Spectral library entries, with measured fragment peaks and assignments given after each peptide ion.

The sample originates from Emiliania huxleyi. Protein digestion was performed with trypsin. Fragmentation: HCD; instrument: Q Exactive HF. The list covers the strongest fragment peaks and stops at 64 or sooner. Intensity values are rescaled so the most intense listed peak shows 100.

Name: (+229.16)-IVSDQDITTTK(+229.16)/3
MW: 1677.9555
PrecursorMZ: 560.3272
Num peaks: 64
110.0717 4
120.0811 17
136.0759 25
157.0974 4
158.0927 6
166.0866 5
173.1498 7
175.1080 5
175.1192 13
176.1599 5
185.0924 11
186.1532 6
188.1599 7
201.1236 9
203.0663 4 int. SD
226.0824 4
227.0665 4
229.1671 4
230.1705 100 whole tag
232.1407 12
244.0930 8 int. DQ
248.1809 15
258.6708 4
271.6787 12
273.2126 4
301.2074 12
315.2595 17 a1+
322.2026 7
331.2179 4
342.0934 6
343.2545 45 b1+
376.2760 74 y1+
414.3279 4 a2+
442.3229 39 b2+
444.2665 4
458.2363 5
459.3133 5 y2-H2O+
464.2711 15
477.3239 41 y2+
487.3076 6
489.2517 4
504.3345 6
505.3187 6
511.3445 7 b3-H2O+
529.3550 17 b3+
542.3498 5
556.2961 4
577.3541 8
578.3735 20 y3+
579.2980 7
587.3723 6
616.3501 9
629.3829 4
643.3997 11
644.3817 38 b4+
648.3926 6
661.4084 9 y4-H2O+
679.4191 26 y4+
700.4194 6
729.4344 6
762.4360 4
772.4395 6 b5+
858.4786 4
887.4680 36 b6+
Conf.: very high, 99%